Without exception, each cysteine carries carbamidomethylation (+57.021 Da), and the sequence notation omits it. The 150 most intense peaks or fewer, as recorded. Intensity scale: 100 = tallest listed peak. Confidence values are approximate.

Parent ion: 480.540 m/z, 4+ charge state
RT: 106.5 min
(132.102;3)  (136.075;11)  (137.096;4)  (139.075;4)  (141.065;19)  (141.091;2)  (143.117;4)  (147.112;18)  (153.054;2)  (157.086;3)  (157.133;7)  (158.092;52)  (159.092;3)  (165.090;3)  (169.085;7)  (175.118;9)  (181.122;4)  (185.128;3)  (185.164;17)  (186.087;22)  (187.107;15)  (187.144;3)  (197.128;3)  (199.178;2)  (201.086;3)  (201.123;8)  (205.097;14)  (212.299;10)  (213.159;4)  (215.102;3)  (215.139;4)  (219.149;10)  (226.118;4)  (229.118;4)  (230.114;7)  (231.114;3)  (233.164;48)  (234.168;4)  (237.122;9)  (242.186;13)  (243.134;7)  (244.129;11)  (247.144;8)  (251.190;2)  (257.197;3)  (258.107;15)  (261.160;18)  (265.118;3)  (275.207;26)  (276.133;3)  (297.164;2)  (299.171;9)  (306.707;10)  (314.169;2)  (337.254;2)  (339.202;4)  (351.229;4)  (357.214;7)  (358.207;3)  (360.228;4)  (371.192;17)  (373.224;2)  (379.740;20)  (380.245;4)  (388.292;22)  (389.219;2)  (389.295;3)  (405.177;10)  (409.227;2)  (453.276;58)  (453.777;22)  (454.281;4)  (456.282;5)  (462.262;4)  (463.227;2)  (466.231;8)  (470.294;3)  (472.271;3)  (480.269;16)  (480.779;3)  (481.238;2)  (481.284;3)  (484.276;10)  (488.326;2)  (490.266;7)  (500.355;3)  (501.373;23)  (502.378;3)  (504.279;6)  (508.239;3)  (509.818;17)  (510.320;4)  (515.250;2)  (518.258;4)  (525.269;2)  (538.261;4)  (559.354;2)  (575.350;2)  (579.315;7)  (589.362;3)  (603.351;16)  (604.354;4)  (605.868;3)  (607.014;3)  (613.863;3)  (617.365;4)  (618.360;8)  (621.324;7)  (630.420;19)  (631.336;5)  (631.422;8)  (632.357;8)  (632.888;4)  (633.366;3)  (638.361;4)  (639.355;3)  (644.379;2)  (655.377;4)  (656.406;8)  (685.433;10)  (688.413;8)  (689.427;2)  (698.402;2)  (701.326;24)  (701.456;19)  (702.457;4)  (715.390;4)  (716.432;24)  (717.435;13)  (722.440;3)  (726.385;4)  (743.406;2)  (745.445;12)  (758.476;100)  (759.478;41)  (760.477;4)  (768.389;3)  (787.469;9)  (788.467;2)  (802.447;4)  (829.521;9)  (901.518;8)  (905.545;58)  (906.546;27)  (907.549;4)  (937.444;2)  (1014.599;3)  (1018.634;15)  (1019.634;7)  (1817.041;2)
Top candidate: NAIDKLFVLFGAEILKK, 99%
Modified residues: none; Calculated monoisotopic mass: 1918.1292 Da; Matched intensity: 66%; Bond coverage: 14 of 16; Organism: Homo sapiens; Observed mass: 1918.131 Da
Marked peaks: 758.476 [y7]; 905.545 [y8]; 453.276 [y8(2+)]; 158.092 [a2]; 233.164 [internal LF-28]; 759.478 [y7 13C]; 906.546 [y8 13C]; 275.207 [y2]; 501.373 [y4]; 388.292 [y3]; 453.777 [y8(2+) 13C]; 186.087 [b2]; 379.740 [y7(2+)]; 630.420 [y5]; 701.456 [y6]; 261.160 [internal LF]; 147.112 [y1]; 509.818 [y9(2+)]; 185.164 [internal VL-28]; 371.192 [internal GAEI]; 258.107 [internal GAE]; 1018.634 [y9]; 205.097 [internal FG]; 242.186 [internal KL]; 244.129 [internal DK]; 219.149 [internal FV-28]; 405.177 [internal FGAE]; 306.707 [y5-18(2+)]; 299.171 [b3]; 201.123 [internal ID-28]; 631.422 [y5 13C]; 901.518 [b8]; 247.144 [internal FV]; 1019.634 [y9 13C]; 357.214 [internal IDK]; 157.133 [internal AI-28]; 243.134 [internal EI]; 504.279 [internal DKLF]; 213.159 [internal VL]; 234.168 [internal LF-28 13C]; 454.281 [y8(2+) 13C2]; 360.228 [internal LFV]; 380.245 [y7(2+) 13C]; 907.549 [y8 13C2]; 351.229 [y6(2+)]; 655.377 [b6]; 632.888 [y11(2+)]; 215.139 [internal EI-28]; 702.457 [y6 13C]; 510.320 [y9(2+) 13C]; 802.447 [b7]; 760.477 [y7 13C2]; 229.118 [internal ID]; 389.295 [y3 13C]; 502.378 [y4 13C]; 276.133 [internal FGA]; 470.294 [internal IDKL]; 1014.599 [b9]; 185.128 [internal AI]; 201.086 [internal AE]; 257.197 [y2-18]; 559.354 [y10(2+)]; 251.190 [y4(2+)]; 689.427 [y12(2+)]; 314.169 [internal AEI]; 525.269 [b5-17]; 488.326 [internal KLFV]; 389.219 [internal LFGA]

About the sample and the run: The sample was sourced from Homo sapiens. Sample details: material: lung tissue; clinical group: lung adenocarcinoma tumor; method: nanoLC-MS/MS, Q Exactive Plus, data-dependent, label-free. For digestion, trypsin was used. Ion dissociation was performed by HCD.